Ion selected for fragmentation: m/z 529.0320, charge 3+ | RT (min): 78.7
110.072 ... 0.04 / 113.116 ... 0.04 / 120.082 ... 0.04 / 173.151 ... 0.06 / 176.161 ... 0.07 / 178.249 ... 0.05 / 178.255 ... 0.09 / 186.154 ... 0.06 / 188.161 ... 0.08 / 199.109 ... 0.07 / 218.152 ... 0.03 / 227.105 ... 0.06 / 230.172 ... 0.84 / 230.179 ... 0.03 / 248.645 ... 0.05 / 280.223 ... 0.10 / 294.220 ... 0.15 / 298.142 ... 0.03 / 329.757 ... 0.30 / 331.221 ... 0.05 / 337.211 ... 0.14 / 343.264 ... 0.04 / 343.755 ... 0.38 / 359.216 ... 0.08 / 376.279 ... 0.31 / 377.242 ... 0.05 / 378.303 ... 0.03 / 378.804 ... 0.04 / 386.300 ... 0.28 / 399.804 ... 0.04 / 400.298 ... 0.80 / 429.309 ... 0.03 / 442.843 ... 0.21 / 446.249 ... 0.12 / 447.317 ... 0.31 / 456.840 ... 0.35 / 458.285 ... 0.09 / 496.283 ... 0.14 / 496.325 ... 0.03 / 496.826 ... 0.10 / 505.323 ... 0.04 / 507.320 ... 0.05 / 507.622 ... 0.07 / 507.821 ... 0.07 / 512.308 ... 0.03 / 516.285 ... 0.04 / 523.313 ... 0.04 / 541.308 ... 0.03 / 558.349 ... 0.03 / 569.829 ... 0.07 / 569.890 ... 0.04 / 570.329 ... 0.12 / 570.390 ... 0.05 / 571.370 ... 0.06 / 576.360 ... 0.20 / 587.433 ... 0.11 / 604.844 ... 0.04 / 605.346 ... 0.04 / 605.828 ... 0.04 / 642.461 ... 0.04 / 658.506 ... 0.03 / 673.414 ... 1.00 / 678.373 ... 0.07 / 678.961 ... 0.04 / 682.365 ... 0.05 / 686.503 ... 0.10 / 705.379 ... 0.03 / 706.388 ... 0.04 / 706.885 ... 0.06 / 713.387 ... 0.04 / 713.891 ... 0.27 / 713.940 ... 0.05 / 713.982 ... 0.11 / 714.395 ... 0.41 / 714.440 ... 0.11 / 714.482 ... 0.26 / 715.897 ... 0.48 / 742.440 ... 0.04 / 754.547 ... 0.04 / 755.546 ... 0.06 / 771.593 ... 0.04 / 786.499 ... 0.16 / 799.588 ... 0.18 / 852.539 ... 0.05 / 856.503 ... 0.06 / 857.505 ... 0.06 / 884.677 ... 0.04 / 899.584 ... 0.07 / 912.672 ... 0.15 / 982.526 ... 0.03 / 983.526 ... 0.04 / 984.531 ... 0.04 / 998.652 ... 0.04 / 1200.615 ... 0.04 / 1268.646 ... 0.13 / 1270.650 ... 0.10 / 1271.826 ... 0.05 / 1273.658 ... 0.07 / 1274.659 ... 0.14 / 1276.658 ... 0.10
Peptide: [TMT6plex]-K[TMT6plex]VLLPEAK[TMT6plex], probability 99%
PTMs: a TMT 6/10/11-plex tag on the N-terminus, a TMT 6/10/11-plex tag on K1 and a TMT 6/10/11-plex tag on K8
Formula: C66[13C]12H136N13[15N]3O17
Error: +10.0 ppm
Intensity explained: 47%
Bonds covered: 7 of 7
Protein: Binding-protein-dependent transport systems inner membrane component (Dhaf_1486, B8FP13)
Observed mass: 1584.074 Da
Order not fixed by the main ion series: none
What each peak is:
mz,ion
376.279,y1
447.317,y2
576.360,y3
673.414,y4
337.211,y4++
786.499,y5
899.584,y6
998.652,y7
587.433,b1
294.220,b1++
686.503,b2
343.755,b2++
799.588,b3
400.298,b3++
912.672,b4
456.840,b4++
569.890,b6++
429.309,y2-H2O
558.349,y3-H2O
658.506,a2
771.593,a3
884.677,a4
298.142,int. PEA
230.172,tag ion
570.390,b6++ isotope

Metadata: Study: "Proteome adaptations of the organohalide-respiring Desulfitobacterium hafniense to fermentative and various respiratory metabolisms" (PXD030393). The sample was sourced from Desulfitobacterium hafniense DCB-2. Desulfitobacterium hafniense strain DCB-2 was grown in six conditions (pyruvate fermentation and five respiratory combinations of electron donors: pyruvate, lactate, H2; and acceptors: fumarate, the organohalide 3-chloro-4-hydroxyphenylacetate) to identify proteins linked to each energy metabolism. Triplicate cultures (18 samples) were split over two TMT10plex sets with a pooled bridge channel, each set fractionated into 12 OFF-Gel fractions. Experimental condition: strain: DCB-2; material: cells; extract: OFF-Gel peptide fraction; fraction: 11. Digestion protease: trypsin. Tandem mass spectra were obtained on Orbitrap Fusion Lumos by means of HCD fragmentation.